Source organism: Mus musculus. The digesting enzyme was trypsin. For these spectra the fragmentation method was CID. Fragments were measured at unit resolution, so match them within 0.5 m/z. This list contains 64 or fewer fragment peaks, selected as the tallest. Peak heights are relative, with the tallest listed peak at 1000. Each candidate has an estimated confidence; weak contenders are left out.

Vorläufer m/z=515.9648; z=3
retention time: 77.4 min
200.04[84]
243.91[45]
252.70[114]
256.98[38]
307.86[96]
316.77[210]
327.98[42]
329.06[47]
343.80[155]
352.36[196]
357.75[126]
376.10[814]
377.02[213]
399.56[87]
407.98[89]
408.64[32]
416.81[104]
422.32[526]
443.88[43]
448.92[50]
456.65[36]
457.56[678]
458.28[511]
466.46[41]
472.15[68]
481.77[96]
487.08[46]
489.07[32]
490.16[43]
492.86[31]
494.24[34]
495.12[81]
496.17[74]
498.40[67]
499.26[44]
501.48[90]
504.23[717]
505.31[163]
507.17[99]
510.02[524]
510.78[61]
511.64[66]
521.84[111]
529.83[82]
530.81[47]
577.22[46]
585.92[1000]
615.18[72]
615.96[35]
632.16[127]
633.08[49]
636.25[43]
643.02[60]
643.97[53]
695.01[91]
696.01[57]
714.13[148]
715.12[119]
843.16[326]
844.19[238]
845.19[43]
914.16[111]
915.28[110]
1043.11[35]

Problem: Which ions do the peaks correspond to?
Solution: y1 +K(tmt) at 376.10 | y2 +Q at 504.23 | y2(2+) at 252.70 | y3 +Q at 632.16 | y3(2+) at 316.77 | y4(2+) +A at 352.36 | y5(2+) +E at 416.81 | b2 +(tmt)-WN at 529.83 | b3 +L at 643.02 | b4 +A at 714.13 | b4(2+) at 357.75 | b5 +E at 843.16 | b5(2+) at 422.32 | b6 +A at 914.16 | b6(2+) at 457.56 | b7(2+) +Q at 521.84 | b8(2+) +Q at 585.92 | y2-NH3 at 487.08 | parent-H2O(3+) at 510.02 | y1+i at 377.02 | y2+i at 505.31 | y3+i at 633.08

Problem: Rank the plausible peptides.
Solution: (tmt)-WNLAEAQQK(tmt) 99%

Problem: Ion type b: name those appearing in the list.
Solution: b2, b3, b4, b5, b6, b7 and b8.